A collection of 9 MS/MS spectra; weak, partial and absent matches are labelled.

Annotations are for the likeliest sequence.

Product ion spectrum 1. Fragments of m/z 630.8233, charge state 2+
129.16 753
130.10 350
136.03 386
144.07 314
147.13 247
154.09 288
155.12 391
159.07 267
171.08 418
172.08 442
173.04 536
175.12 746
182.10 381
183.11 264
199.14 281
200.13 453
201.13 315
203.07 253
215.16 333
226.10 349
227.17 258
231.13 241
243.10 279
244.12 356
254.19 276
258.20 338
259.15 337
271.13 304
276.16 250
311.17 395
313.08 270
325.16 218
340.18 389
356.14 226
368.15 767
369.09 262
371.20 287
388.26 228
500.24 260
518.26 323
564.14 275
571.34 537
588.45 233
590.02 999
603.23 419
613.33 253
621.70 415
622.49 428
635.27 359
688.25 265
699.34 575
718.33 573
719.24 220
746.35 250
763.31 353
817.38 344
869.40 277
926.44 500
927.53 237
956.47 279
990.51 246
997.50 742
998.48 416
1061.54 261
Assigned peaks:
y1	175.12
y4	564.14
y5	635.27
y6	763.31
y9	990.51
y10	1061.54
b2	200.13
b3	271.13
y6-17	746.35
b2-18	182.10
b3-17	254.19
b4-17	311.17
b5-17	368.15
a2	172.08
a3	243.10
precursor-18^2+	621.70
b5-17 isotope	369.09
Sequence: QAAGGLQAELM(+15.99)R (prob. 99%)
Mods: oxidation on M11; Precursor neutral mass: 1259.632 Da

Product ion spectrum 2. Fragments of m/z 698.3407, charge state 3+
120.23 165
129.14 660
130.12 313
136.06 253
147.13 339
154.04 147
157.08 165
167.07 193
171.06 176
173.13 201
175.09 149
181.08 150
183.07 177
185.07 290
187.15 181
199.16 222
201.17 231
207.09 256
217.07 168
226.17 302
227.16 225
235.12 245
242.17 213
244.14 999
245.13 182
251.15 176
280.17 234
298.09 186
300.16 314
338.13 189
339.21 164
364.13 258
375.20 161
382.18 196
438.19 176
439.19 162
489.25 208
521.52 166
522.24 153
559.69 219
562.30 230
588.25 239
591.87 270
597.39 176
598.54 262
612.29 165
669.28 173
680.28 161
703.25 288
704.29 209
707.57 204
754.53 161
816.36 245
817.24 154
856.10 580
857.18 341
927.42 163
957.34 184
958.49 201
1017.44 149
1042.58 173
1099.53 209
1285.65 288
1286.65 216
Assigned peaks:
y1	147.13
y2	244.14
y3	375.20
y4	489.25
y5	588.25
y6	703.25
y7	816.36
y9	1042.58
y9^2+	522.24
y10	1099.53
y12	1285.65
y13^2+	707.57
y16^2+	856.10
b2	235.12
b3	382.18
y1-18	129.14
y2-18	226.17
y8-18	927.42
b2-18	217.07
b3-18	364.13
a2	207.09
y7 isotope	817.24
y12 isotope	1286.65
Sequence: FSM(+15.99)PSLKGEGPELDVNMPK as its M+1 isotope (prob. 99%)
Mods: oxidation on M3; Precursor neutral mass: 2092.000 Da (M+1 peak)

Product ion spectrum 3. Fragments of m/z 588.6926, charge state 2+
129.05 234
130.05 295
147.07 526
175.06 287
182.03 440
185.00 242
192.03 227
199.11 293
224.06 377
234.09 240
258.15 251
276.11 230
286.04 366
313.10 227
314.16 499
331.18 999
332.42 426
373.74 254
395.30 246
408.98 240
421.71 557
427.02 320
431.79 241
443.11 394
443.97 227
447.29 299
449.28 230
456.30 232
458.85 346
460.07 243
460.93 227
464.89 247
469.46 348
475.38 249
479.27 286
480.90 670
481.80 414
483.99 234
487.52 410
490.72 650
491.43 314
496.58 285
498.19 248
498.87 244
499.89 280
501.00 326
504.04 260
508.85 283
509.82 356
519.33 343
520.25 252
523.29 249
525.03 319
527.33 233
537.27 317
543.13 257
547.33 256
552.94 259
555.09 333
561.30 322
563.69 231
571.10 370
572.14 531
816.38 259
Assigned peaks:
y1	147.07
y2	234.09
y3	331.18
y1-18	129.05
y1-17	130.05
y3-18	313.10
y8-98	816.38
b4-98	447.29
Sequence: DM(+15.99)S(+79.97)DDGEPSK (prob. 99%)
Mods: oxidation on M2 and phosphorylation on S3; Precursor neutral mass: 1175.371 Da

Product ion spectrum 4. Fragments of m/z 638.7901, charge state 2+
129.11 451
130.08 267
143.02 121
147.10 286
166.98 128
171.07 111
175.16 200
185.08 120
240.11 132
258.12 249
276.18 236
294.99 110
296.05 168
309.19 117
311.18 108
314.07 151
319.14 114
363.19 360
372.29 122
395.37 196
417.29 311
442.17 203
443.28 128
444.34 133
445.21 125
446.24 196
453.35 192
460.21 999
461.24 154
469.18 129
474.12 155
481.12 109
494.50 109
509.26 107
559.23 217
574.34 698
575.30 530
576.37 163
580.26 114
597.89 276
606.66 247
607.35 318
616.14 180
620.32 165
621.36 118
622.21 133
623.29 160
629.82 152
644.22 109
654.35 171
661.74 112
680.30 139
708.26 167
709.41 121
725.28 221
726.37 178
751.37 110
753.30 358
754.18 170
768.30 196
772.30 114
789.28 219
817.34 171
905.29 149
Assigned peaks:
y1	147.10
y2	276.18
y3	363.19
y4	460.21
y6	654.35
y7	768.30
y8	905.29
y8^2+	453.35
b3	372.29
b4	509.26
b5	623.29
b6	680.30
b7	817.34
y1-18	129.11
y2-18	258.12
y4-18	442.17
y5-17	580.26
y7-17	751.37
y10-18^2+	574.34
a4	481.12
precursor-18^2+	629.82
y4 isotope	461.24
Sequence: (-17.03)-QLM(+15.99)HNGHPSEK (prob. 99%)
Mods: cyclisation to pyroglutamate on the N-terminus and oxidation on M3; Precursor neutral mass: 1275.566 Da

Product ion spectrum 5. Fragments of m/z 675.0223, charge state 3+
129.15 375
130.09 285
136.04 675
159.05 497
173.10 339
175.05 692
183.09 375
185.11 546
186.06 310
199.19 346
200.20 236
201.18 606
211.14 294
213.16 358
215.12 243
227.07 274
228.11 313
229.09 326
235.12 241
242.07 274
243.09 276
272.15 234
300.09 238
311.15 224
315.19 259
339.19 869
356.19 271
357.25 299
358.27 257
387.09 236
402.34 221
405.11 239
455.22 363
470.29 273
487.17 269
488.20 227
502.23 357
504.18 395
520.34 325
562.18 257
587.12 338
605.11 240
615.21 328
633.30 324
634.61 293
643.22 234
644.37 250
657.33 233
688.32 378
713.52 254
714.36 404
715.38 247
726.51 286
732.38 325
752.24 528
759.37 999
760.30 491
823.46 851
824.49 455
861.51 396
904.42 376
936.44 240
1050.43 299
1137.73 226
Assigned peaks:
y1	175.05
y4	504.18
y6	752.24
y7	823.46
y8	936.44
y9	1050.43
b2	229.09
b3	357.25
b4	520.34
b5	633.30
b6	732.38
b2-18	211.14
b5-18	615.21
b6-18	714.36
a2	201.18
b8^2+ or y4-17	487.17
imm. Y	136.04
y7 isotope	824.49
Sequence: EVQYIVLQNIATM(+15.99)SIER (prob. 99%)
Mods: oxidation on M13; Precursor neutral mass: 2022.045 Da

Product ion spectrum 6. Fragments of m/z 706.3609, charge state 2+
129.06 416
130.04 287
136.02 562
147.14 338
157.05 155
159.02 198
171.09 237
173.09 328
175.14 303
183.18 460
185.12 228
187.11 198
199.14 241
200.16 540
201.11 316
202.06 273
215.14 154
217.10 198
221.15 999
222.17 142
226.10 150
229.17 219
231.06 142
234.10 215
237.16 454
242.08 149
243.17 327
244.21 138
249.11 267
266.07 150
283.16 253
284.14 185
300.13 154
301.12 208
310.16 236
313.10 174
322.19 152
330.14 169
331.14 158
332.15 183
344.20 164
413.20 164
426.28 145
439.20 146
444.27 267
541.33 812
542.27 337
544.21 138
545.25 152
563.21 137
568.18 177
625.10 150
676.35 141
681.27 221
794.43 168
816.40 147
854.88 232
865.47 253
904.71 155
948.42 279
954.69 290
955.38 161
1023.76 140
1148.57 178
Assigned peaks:
y1	147.14
y2	310.16
y3	439.20
y4	568.18
y5	681.27
y6	794.43
y7	865.47
b2	200.16
b3	301.12
y1-18	129.06
b2-17	183.18
b3-18	283.16
b9-18	955.38
imm. Y	136.02
Sequence: AQTVM(+15.99)ALLEEYK (prob. 99%)
Mods: oxidation on M5; Precursor neutral mass: 1410.707 Da

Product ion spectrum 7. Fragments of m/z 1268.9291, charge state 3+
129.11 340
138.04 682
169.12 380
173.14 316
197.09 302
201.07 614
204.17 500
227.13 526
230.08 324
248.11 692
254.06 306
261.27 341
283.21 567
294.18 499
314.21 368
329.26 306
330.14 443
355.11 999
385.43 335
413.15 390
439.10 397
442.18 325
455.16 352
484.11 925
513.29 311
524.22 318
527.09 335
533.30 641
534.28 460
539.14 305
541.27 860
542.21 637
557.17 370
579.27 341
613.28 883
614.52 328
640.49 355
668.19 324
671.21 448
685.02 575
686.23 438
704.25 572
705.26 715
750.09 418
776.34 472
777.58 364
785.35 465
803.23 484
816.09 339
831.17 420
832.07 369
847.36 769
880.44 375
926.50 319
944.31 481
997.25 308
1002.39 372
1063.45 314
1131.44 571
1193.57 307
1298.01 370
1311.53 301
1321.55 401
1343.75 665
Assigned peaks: no assignments
Sequence: unassigned
Precursor neutral mass: 3803.765 Da

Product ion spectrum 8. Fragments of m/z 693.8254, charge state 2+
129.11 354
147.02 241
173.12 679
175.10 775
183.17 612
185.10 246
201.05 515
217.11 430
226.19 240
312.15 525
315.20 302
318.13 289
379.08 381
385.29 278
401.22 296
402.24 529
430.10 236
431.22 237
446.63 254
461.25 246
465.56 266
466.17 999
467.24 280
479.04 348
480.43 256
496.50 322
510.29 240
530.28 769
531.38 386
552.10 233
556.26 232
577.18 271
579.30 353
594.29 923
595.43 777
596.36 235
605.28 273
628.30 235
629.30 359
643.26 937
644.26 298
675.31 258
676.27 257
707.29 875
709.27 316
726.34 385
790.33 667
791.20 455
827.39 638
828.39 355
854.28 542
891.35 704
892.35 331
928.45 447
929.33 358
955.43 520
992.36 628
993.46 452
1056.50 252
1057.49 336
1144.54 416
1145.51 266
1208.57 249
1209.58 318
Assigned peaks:
y1	175.10
y3	379.08
y4	466.17
y5	594.29
y6	707.29
y7	854.28
y8	955.43
y9	1056.50
b2	201.05
b4	431.22
y5-17	577.18
b2-18	183.17
b3-18	312.15
a2	173.12
y4 isotope	467.24
Sequence: ISETTM(+15.99)LQSGM(+15.99)R as its M+1 isotope (prob. 99%)
Mods: oxidation on M6 and oxidation on M11; Precursor neutral mass: 1385.636 Da (M+1 peak)

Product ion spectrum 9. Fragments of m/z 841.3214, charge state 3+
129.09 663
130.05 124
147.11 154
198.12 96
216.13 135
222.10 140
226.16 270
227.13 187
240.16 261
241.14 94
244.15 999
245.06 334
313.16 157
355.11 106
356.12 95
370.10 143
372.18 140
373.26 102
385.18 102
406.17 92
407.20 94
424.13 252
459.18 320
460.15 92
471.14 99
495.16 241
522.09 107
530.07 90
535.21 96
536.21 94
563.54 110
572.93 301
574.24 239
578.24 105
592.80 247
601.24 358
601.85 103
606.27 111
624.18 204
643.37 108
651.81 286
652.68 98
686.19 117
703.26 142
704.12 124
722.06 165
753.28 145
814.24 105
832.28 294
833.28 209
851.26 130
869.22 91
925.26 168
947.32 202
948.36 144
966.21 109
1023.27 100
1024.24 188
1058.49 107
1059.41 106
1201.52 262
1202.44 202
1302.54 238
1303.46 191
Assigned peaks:
y1	147.11
y2	244.15
y3	372.18
y4	459.18
y5	574.24
y6	703.26
y7	832.28
y8	947.32
y19^2+	1058.49
b2	240.16
b3	407.20
b4	522.09
b6	722.06
b7	851.26
b8	966.21
b9	1023.27
y1-18	129.09
y3-17	355.11
y6-17	686.19
y7-18	814.24
y10-98^2+	572.93
y11-98	1201.52
y12-98	1302.54
y12-98^2+	651.81
b2-18	222.10
b4-98	424.13
b5-98	495.16
b6-98	624.18
b7-98	753.28
b9-98	925.26
b10-98	1024.24
y11-98^2+ or y16^3+	601.24
y4 isotope	460.15
y8 isotope	948.36
y11-98 isotope	1202.44
y12-98 isotope	1303.46
Sequence: (-17.03)-QKS(+79.97)DAEEDGVTGS(+79.97)QDEEDSKPK (prob. 98%)
Mods: ammonia loss on the N-terminus, phosphorylation on S3 and phosphorylation on S13; Precursor neutral mass: 2520.942 Da

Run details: The origin of the sample is Mus musculus. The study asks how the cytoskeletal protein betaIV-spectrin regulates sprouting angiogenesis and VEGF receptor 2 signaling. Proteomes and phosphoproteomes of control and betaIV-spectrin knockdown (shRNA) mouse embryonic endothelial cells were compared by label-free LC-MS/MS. Data acquired on Orbitrap Fusion Lumos. Low-resolution MS/MS; allow 0.5 m/z on fragment masses.